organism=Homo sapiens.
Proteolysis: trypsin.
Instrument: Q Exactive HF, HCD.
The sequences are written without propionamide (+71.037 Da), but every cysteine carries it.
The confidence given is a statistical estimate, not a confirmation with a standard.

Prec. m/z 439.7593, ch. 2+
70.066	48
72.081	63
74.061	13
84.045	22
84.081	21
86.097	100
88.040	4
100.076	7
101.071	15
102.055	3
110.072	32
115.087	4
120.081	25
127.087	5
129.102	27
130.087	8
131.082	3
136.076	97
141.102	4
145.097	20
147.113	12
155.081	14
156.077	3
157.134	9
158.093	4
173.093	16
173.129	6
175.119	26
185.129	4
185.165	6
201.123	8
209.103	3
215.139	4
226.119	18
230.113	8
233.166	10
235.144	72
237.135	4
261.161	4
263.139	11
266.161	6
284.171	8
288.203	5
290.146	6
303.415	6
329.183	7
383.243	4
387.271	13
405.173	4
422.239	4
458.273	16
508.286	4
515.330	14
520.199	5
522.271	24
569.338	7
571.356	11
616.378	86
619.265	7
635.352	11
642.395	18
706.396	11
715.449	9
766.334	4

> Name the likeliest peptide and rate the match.
VTYQVLR - very likely

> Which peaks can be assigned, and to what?
m/z 175.119: y1+
m/z 288.203: y2+
m/z 387.271: y3+
m/z 515.330: y4+
m/z 201.123: b2+
m/z 158.093: y1-NH3+
m/z 173.129: a2+
m/z 72.081: immonium V
m/z 74.061: immonium T
m/z 84.045: immonium Q-NH3
m/z 86.097: immonium L/I
m/z 101.071: immonium Q
m/z 136.076: immonium Y

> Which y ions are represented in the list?
y1, y2, y3 and y4.

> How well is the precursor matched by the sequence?
Theory gives m/z 439.7584; the error is then +2.2 ppm.

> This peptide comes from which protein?
Cadherin-related family member 3 (CDHR3, Q6ZTQ4), residues 695 to 701.

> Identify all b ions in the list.
b2.